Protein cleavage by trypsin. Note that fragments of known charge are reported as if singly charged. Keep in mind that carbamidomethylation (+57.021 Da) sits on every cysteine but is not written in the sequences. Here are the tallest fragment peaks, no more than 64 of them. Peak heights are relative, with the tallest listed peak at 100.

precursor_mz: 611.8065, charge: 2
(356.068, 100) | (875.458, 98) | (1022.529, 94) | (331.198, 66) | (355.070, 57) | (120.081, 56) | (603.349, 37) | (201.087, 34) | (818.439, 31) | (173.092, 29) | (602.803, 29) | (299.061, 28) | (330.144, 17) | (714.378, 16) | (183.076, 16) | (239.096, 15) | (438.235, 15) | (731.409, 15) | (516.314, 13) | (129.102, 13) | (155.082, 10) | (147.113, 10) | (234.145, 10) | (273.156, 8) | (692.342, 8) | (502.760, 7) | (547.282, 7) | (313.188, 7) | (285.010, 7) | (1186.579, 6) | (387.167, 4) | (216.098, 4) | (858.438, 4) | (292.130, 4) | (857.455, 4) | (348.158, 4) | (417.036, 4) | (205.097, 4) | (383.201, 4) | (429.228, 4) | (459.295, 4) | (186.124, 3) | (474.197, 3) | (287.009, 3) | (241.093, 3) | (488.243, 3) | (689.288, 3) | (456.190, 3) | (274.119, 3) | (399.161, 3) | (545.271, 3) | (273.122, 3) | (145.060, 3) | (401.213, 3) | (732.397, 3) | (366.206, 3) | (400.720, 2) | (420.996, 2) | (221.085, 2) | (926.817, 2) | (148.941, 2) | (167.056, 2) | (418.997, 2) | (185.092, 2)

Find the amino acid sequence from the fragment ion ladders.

The precursor at m/z 611.8065, charge 2+, has a neutral mass of 1221.598 Da.

y series (read from the C-terminus; start 19.018, water plus a proton):
y1 147.113: +128.095 = K
y2 234.145: +87.032 = S
y3 331.198: +97.053 = P
y4 459.295: +128.097 = K
y5 516.314: +57.019 = G
y6 603.349: +87.035 = S
y7 731.409: +128.060 = Q
y8 818.439: +87.030 = S
y9 875.458: +57.019 = G
y10 1022.529: +147.071 = F
From: last y ion; to: whole peptide (MH+); difference: 200.08 = tentatively A + E, order unknown

From the N-terminus, the b series, with one proton (1.007) as its origin:
b2 201.087: +200.080 = tentatively A + E, order unknown
b3 348.158: +147.071 = F

Together the steps give {200.080}FGSQSGKPSK, with each open stretch written as its mass.

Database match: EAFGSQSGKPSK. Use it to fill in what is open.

200.080 Da is EA, whose residues add up to 200.080.
Total: 1221.599 Da calculated, 1221.598 Da from the precursor.

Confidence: 99%
Marked peaks:
120.08  Imm-F
129.10  y1-H2O
145.06  int GS
147.11  y1
173.09  a2
183.08  b2-H2O
185.09  int PS
186.12  int GK
201.09  b2
205.10  int FG
216.10  int SQ
234.15  y2
273.12  int GSQ
273.16  int SGK
274.12  int FGS-H2O
292.13  int FGS
313.19  y3-H2O
330.14  b3-H2O
331.20  y3
348.16  b3
366.21  y7²⁺
387.17  b4-H2O
400.72  y8-H2O²⁺
401.21  y8-NH3²⁺
429.23  y9-H2O²⁺
438.24  y9²⁺
459.30  y4
474.20  b5-H2O
502.76  y10-H2O²⁺
516.31  y5
547.28  y11²⁺
602.80  parent-H2O²⁺
603.35  y6
689.29  b7-H2O
714.38  y7-NH3
731.41  y7
818.44  y8
857.46  y9-H2O
858.44  y9-NH3
875.46  y9
1022.53  y10